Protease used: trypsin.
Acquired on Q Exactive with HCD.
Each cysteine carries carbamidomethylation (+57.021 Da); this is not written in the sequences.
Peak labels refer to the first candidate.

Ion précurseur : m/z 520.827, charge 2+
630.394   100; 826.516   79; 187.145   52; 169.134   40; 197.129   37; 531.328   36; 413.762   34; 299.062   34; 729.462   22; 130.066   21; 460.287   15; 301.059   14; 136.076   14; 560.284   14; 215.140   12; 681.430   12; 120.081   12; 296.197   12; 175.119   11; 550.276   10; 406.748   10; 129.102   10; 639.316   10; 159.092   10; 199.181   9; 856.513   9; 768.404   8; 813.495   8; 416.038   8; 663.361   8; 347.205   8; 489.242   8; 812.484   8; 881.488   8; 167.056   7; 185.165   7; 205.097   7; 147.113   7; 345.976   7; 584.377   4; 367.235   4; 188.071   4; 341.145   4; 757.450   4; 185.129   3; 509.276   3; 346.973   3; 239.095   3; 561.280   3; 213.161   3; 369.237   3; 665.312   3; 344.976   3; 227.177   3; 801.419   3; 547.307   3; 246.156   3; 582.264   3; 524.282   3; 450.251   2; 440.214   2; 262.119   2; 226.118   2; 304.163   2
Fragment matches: 185.129 is int. AL, 187.145 is a2, 197.129 is b2-18, 215.140 is b2, 246.156 is y2, 296.197 is int. PVV, 347.205 is y3, 367.235 is int. PVVA, 413.762 is y8^2, 460.287 is y4, 531.328 is y5, 630.394 is y6, 729.462 is y7, 826.516 is y8
Proposed peptides: {"TIPVVALTRA": "99%"}
Theoretical neutral mass: 1039.6390 Da | Intensity explained: 51% | Precursor neutral mass: 1039.639 Da